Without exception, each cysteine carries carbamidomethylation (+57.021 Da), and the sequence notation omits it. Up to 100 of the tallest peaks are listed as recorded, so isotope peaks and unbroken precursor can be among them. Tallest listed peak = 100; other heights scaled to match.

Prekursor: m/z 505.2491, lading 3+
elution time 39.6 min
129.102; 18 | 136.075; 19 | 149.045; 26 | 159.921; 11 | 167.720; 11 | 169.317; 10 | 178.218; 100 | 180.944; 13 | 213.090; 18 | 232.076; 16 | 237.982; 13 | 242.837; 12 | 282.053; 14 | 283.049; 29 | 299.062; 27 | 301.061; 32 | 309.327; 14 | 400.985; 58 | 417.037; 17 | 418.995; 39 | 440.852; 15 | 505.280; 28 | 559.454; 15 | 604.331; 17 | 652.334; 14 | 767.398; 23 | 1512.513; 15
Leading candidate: CAVSSK[+114.0429]YQTVEK
Confidence: 0.90
Mods: a diglycine remnant of ubiquitin on K6; Elemental formula: C63H104N18O23S; Calculated monoisotopic mass: 1512.7242 Da; Explained intensity: 15%; Backbone bonds with an ion: 3 of 11; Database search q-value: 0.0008; Source protein: Probable ATP-dependent RNA helicase DDX47 (DDX47, Q9H0S4); Organism: Homo sapiens; Neutral mass: 1512.725 Da
Peak annotations: 604.331 (y5), 767.398 (y6), 232.076 (b2), 129.102 (y1-H2O), 136.075 (Imm-Y)

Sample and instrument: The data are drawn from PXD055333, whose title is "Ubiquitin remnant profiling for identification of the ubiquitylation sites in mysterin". Organism: Homo sapiens. The sample: strain: HEK293T; material: cells; genotype: mysterin RING finger mutant (H4014N) overexpression; extract: K-ε-GG ubiquitin remnant peptide enrichment. Proteolysis: trypsin. Measured on Orbitrap Fusion Lumos (HCD).